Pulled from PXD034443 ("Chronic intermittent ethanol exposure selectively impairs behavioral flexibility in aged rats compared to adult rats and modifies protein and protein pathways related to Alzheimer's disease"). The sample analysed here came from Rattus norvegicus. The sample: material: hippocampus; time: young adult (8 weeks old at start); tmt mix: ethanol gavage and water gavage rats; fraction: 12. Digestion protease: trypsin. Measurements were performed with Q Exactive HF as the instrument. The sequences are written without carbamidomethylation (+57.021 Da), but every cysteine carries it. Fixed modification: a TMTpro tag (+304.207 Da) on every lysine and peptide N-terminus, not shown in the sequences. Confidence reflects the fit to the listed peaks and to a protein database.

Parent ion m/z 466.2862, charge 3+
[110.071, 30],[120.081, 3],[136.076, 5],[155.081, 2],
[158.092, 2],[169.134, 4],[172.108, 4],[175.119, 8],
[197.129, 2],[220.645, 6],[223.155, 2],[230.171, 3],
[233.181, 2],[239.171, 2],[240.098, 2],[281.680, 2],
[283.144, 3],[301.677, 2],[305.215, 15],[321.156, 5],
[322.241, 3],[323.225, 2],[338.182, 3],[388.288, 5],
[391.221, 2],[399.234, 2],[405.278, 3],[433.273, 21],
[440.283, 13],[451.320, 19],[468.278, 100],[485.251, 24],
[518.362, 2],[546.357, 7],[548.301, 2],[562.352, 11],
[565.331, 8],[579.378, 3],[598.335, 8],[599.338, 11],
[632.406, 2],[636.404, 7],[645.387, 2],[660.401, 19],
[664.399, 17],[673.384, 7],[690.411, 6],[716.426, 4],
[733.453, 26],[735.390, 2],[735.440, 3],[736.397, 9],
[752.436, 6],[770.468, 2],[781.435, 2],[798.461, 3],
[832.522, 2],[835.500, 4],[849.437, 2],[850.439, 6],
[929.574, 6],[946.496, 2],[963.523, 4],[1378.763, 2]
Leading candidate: YPVAT[Dehydrated]QK
Probability: 0.90
PTMs: dehydration on T5
Chemical formula: C53[13C]14H107N11[15N]4O16
Calculated monoisotopic mass: 1395.8371 Da
Residues the ladder does not order: none
Peaks accounted for: Y immonium at 136.076, internal AT[Dehydrated] at 155.081, internal PV-CO at 169.134, internal PV at 197.129, y2-NH3²⁺ at 281.680, whole tag at 305.215, a1 at 440.283, y1 at 451.320, b1 at 468.278, y2-NH3 at 562.352, b2 at 565.331, y2 at 579.378, a3 at 636.404, y3-NH3 at 645.387, b3 at 664.399, y4-NH3 at 716.426, y4 at 733.453, b4 at 735.440, y5 at 832.522, y6 at 929.574